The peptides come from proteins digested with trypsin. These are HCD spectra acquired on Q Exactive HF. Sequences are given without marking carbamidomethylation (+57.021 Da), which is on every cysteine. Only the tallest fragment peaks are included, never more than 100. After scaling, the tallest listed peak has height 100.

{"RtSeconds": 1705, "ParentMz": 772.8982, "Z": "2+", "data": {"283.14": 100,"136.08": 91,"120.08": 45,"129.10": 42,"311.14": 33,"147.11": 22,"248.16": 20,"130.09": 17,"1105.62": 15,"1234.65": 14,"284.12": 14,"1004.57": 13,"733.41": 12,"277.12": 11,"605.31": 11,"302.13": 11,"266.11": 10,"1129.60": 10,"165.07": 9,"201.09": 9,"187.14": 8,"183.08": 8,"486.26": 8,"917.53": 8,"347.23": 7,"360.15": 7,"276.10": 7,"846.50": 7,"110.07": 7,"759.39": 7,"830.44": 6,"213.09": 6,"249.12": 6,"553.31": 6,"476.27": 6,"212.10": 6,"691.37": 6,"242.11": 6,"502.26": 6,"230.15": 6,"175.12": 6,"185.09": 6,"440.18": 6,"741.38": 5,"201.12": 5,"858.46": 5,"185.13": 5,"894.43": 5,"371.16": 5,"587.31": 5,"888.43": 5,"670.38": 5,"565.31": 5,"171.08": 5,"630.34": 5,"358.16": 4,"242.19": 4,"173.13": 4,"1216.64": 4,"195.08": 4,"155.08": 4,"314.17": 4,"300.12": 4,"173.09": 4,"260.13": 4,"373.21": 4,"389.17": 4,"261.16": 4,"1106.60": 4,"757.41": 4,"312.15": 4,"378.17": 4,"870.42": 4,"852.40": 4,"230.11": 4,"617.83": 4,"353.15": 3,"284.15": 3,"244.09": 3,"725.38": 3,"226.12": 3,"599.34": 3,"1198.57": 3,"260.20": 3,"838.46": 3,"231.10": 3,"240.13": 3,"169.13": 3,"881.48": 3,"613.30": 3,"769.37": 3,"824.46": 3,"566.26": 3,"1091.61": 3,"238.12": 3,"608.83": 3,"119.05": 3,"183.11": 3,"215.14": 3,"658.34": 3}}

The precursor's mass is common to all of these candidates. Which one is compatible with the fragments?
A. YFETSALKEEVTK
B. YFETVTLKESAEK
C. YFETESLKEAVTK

The answer is YFETSALKEEVTK, option A. Number of matched b and y ions: 17 for A, 9 for B and 12 for C.

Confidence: confident, 99%
Peak annotations:
- 283.14: a_2
- 136.08: immonium Y
- 120.08: immonium F
- 129.10: y_1-H2O
- 311.14: b_2
- 147.11: y_1
- 248.16: y_2
- 130.09: y_1-NH3
- 1105.62: y_10
- 1234.65: y_11
- 1004.57: y_9
- 733.41: y_6
- 277.12: int(FE)
- 605.31: y_5
- 486.26: int(KEEV)
- 917.53: y_8
- 347.23: y_3
- 360.15: int(FET-H2O)
- 846.50: y_7
- 213.09: int(ET-H2O)
- 249.12: int(FE-CO)
- 553.31: y_10²⁺
- 476.27: y_4
- 691.37: y_12²⁺
- 242.11: int(TSA-H2O)
- 230.15: y_2-H2O
- 440.18: b_3
- 201.12: int(VT)
- 185.13: int(AL)
- 587.31: y_5-H2O
- 358.16: int(EEV)
- 242.19: int(LK)
- 173.13: int(VT-CO)
- 1216.64: y_11-H2O
- 260.13: int(TSA)
- 373.21: int(TSAL)
- 389.17: int(ETSA)
- 378.17: int(FET)
- 617.83: y_11²⁺
- 1198.57: b_10
- 231.10: int(ET)
- 608.83: y_11-H2O²⁺
- 183.11: int(VT-H2O)